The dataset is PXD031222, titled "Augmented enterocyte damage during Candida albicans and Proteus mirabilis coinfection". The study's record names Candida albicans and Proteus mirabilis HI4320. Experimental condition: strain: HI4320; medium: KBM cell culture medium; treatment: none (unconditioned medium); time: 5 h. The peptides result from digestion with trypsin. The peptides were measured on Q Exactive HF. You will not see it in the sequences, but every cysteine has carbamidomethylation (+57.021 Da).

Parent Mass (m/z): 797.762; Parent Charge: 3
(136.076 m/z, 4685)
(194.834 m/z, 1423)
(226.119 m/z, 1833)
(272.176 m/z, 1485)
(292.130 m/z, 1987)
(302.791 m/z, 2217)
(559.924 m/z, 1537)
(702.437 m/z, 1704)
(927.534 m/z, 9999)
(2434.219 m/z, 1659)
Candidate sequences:
#1 LTMATDNSIYQLLPQAVIFPR (confidence 0.60)
Assignments:
- 136.076: immonium Y
- 226.119: int. PQ
- 272.176: y2
- 292.130: int. YQ
- 702.437: y6
- 927.534: y8